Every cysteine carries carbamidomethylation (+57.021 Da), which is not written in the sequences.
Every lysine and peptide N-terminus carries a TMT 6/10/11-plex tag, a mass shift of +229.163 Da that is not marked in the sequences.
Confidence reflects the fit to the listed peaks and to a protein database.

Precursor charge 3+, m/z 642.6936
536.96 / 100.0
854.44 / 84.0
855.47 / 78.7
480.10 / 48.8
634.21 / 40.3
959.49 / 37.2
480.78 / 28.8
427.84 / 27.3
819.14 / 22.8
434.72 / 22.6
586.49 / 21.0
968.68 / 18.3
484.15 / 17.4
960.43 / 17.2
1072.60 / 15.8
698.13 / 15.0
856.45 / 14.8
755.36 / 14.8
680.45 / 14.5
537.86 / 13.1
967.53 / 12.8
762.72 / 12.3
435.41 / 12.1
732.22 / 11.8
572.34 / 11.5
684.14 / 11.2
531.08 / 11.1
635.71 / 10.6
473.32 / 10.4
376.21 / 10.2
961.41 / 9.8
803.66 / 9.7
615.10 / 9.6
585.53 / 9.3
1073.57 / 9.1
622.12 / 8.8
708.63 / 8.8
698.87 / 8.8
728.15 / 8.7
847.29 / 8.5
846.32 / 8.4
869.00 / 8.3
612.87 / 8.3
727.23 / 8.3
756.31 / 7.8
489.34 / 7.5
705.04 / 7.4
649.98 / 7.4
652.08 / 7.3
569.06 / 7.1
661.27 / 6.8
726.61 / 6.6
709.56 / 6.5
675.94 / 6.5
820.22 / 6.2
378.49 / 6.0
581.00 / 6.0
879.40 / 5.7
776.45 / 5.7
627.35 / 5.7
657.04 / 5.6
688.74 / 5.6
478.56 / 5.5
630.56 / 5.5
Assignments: y4 (531.08), y7 (854.44), y7 2+ (427.84), y8 (967.53), b6 (846.32), b7 (959.49), b7 2+ (480.10), b8 (1072.60), b8 2+ (536.96), b9 2+ (585.53), b13 2+ (819.14), y5-NH3 (627.35), a3 (473.32), b12 2+ or y13 2+ (762.72), b7 M+1 (960.43), b8 M+1 (1073.57)
Proposed sequence: DGVNACILPLLQIDR, probable
Modified residues: only the fixed ones
Chemical formula: C81[13C]4H145N22[15N]O25S
Share of listed intensity explained: 42%
Species: Homo sapiens
Observed mass: 1925.059 Da

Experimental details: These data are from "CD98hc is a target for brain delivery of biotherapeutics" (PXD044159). The sample analysed here came from Homo sapiens. enzyme=trypsin. Fragmentation was carried out by CID, with Orbitrap Fusion as the instrument. Expect fragment mass errors of up to 0.5 m/z.